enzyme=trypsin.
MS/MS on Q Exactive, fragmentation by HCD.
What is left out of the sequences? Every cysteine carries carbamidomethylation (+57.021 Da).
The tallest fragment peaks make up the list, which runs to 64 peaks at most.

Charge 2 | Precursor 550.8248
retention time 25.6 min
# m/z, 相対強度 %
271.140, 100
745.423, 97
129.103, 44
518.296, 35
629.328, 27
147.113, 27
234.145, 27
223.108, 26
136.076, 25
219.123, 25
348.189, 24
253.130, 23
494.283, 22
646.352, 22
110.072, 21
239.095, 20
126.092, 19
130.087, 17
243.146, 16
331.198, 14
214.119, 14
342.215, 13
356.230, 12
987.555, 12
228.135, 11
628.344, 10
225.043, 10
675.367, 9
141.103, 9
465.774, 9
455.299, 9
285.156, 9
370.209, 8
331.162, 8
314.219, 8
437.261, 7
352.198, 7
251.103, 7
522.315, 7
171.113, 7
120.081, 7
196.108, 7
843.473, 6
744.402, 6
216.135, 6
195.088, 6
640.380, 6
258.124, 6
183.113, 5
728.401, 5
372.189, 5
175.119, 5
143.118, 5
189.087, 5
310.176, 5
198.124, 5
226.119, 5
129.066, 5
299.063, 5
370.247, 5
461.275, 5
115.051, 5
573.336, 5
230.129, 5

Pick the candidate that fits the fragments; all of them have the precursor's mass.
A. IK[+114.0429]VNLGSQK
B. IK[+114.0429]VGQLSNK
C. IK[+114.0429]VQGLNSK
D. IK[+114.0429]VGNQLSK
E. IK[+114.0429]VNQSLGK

Answer C: IK[+114.0429]VQGLNSK.

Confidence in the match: very high, 99%
Fragment matches:
129.103: y1-18
130.087: y1-17
147.113: y1
216.135: y2-18
234.145: y2
285.156: internal VQG
331.162: y3-17
348.189: y3
356.230: b2
372.189: internal GLNS
455.299: b3
461.275: y4
494.283: y8(2+)
518.296: y5
628.344: y6-18
629.328: y6-17
640.380: b5
646.352: y6
728.401: y7-17
745.423: y7
987.555: y8